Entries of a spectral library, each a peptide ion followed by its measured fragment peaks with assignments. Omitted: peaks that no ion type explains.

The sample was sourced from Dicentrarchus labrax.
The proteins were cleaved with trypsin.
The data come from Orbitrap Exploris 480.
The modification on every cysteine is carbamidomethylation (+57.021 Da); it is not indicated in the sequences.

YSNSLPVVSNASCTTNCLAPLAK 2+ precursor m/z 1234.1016
    129.103(0.096) (y1-H2O)
    136.076(0.305) (imm(Y))
    147.113(0.080) (y1)
    169.133(0.176) (int(PV-CO))
    197.128(0.243) (int(PV))
    202.083(0.110) (int(SN))
    218.149(0.153) (y2)
    251.103(0.098) (b2)
    271.103(0.161) (int(SNS-H2O))
    282.182(0.087) (int(LAP))
    289.115(0.082) (int(SNS))
    296.199(0.143) (int(PVV))
    365.146(0.073) (b3)
    402.200(0.071) (int(SNSL))
    424.184(0.082) (a4)
    428.287(1.000) (y4)
    434.166(0.384) (b4-H2O)
    452.177(0.297) (b4)
    499.322(0.240) (y5)
    537.263(0.286) (a5)
    547.250(0.258) (b5-H2O)
    565.262(0.122) (b5)
    772.444(0.110) (y7)
    886.482(0.125) (y8)
    951.986(0.168) (y18++)
    987.525(0.121) (y9)
    1088.574(0.111) (y10)
    1248.613(0.126) (y11)
    1335.640(0.345) (y12)
    1406.673(0.175) (y13)
    1520.728(0.183) (y14)
    1607.755(0.581) (y15)
    1706.821(0.295) (y16)
    1885.921(0.086) (y18-NH3)
    1902.945(0.809) (y18)
Estimated confidence: very strong

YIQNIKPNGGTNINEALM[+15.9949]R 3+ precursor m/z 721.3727
    136.076(0.952) (imm(Y))
    175.119(0.178) (y1)
    200.139(0.170) (int(NI-CO))
    216.096(0.067) (int(TN))
    228.132(0.095) (int(NI))
    242.150(0.061) (int(IQ))
    242.185(0.066) (int(IK))
    243.108(0.162) (int(QN))
    249.160(1.000) (a2)
    277.155(0.209) (b2)
    356.190(0.140) (int(IQN))
    405.209(0.101) (b3)
    435.233(0.055) (y3)
    506.275(0.125) (y4)
    519.249(0.070) (b4)
    632.339(0.082) (b5)
    635.322(0.137) (y5)
    685.362(0.339) (y6-CH4SO)
    701.833(0.066) (y13++)
    702.336(0.076) (y13++ isotope)
    749.361(0.483) (y6)
    757.364(0.074) (y14-NH3++)
    765.899(0.118) (y14++)
    798.440(0.074) (y7-CH4SO)
    862.443(0.131) (y7)
    912.473(0.113) (b17-NH3++)
    934.462(0.097) (y17-H2O++)
    934.969(0.188) (y17-NH3++)
    943.488(0.126) (y17++)
    1338.669(0.223) (y13-CH4SO)
    1385.634(0.071) (y13-NH3)
    1402.683(0.282) (y13)
Estimated confidence: very strong

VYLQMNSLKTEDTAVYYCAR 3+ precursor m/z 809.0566
    136.076(0.944) (imm(Y))
    175.119(0.201) (y1)
    235.144(1.000) (a2)
    242.151(0.217) (int(LQ))
    263.139(0.796) (b2)
    376.224(0.101) (b3)
    405.215(0.094) (int(YLQ))
    406.185(0.118) (y3)
    569.250(0.390) (y4)
    732.312(0.853) (y5)
    738.850(0.093) (y12++)
    739.348(0.136) (y12++ isotope)
    831.384(0.489) (y6)
    902.419(0.267) (y7)
    961.446(0.169) (y16++)
    1003.467(0.243) (y8)
    1016.472(0.079) (y17-H2O++)
    1016.963(0.202) (y17-NH3++)
    1025.481(0.139) (y17++)
    1073.506(0.087) (y18-NH3++)
    1118.494(0.210) (y9)
    1247.541(0.141) (y10)
    1348.590(0.371) (y11)
    1476.683(0.180) (y12)
Estimated confidence: very strong